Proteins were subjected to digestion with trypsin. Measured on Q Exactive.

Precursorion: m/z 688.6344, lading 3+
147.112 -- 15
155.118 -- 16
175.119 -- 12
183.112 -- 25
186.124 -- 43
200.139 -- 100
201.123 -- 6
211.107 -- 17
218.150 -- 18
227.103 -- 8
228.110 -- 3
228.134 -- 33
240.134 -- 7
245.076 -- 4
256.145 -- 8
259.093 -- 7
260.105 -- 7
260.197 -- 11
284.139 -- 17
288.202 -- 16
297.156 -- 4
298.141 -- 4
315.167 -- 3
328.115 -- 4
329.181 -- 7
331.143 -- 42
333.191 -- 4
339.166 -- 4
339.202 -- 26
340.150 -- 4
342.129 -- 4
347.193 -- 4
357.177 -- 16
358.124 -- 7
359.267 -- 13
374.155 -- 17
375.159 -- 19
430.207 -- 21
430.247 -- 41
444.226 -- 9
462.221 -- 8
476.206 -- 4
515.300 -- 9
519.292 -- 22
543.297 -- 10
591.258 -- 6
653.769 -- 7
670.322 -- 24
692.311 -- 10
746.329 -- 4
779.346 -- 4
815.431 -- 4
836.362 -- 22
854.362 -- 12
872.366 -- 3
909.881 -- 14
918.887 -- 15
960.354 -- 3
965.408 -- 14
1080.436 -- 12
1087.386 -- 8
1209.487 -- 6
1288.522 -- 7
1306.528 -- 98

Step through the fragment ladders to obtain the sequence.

Neutral mass 2062.881 Da (precursor m/z 688.6344, 3+).

With water plus a proton (19.018) as the starting point, the y ladder from the C-terminus reads:
y1 147.112: +128.094 = K
y2 218.150: +71.038 = A
y3 347.193: +129.043 = E
y4 462.221: +115.028 = D
y5 591.258: +129.037 = E
y6 692.311: +101.053 = T
y7 779.346: +87.035 = S
y8 836.362: +57.016 = G
y9 965.408: +129.046 = E
y10 1080.436: +115.028 = D
y11 1209.487: +129.051 = E
y12 1306.528: +97.041 = P
Spacing between the final y ion and MH+: 757.36 = unidentified residues

b-ion series, N-terminus onward, starting at 1.007 (a proton):
b2 228.134: +227.127 = maybe A + R, or L/I + N, or Q + V; order not shown
b3 357.177: +129.043 = E

b 357.177 plus y 1306.528 differs from the neutral mass plus two protons by 401.19 = unidentified residues

That gives <227.127>E<401.19>PEDEGSTEDEAK; these steps do not settle the rest.

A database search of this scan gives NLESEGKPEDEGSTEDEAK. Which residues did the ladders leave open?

- NL: calculated 227.127, observed 227.127
- SEGK: calculated 401.191, observed 401.19
Calculated mass 2062.881 Da; observed 2062.881 Da.

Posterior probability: 99%
What each peak is: 147.112 = y(1), 186.124 = int GK, 200.139 = a(2), 201.123 = y(2)-17, 211.107 = b(2)-17, 218.150 = y(2), 227.103 = int PE, 228.134 = b(2), 245.076 = int ED, 297.156 = int EGK-18, 315.167 = int EGK, 329.181 = a(3), 339.166 = b(3)-18, 340.150 = b(3)-17, 342.129 = int PED, 347.193 = y(3), 357.177 = b(3), 462.221 = y(4), 591.258 = y(5), 653.769 = y(12)^2, 692.311 = y(6), 746.329 = y(14)^2, 779.346 = y(7), 836.362 = y(8), 854.362 = y(16)^2, 909.881 = y(17)-18^2, 918.887 = y(17)^2, 965.408 = y(9), 1080.436 = y(10), 1209.487 = y(11), 1288.522 = y(12)-18, 1306.528 = y(12)